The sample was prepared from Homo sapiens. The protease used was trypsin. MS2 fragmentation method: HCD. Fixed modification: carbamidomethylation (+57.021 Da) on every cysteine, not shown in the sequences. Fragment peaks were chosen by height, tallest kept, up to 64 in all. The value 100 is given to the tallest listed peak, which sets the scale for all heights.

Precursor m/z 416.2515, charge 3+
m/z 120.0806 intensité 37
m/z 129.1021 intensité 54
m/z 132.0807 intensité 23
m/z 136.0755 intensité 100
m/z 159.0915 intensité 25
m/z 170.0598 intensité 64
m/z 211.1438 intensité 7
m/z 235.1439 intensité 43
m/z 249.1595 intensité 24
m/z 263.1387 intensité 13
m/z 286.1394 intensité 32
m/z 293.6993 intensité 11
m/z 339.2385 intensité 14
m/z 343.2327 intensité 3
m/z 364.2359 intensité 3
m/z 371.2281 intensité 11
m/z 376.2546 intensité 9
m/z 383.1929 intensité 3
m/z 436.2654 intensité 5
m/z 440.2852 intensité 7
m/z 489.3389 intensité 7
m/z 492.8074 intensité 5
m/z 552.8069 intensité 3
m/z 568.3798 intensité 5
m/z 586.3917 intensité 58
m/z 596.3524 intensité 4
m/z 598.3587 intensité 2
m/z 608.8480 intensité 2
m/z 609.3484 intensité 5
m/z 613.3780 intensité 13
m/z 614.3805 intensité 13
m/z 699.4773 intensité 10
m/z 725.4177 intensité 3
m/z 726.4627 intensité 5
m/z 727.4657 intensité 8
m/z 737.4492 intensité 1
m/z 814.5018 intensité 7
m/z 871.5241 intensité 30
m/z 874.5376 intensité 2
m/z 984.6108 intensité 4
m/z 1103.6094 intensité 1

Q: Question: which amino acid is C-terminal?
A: Lysine, K.

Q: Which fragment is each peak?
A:
imm Y	136.0755
y5	586.3917
y1-H2O	129.1021
a2	235.1439
internal LGD	286.1394
y8	871.5241
internal PLK	339.2385
b2	263.1387
y5++	293.6993
y6	699.4773
y3	376.2546
y4	489.3389
internal IP	211.1438
internal PLKT	440.2852
y7	814.5018
y8++	436.2654
y5-H2O	568.3798
y9++	492.8074
y9	984.6108
internal LKT	343.2327
internal GDIP	383.1929

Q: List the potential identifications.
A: VYLGDIPLKTK (99%)

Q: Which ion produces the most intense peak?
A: m/z 136.0755 is identified as imm Y, representing the immonium ion of tyrosine.

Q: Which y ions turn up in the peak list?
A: y3, y4, y5, y6, y7, y8 and y9.

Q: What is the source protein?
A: Proteasome adapter and scaffold protein ECM29 (ECPAS, Q5VYK3), residues 305 to 315.

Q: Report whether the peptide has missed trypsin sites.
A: 1, C-terminal to K9.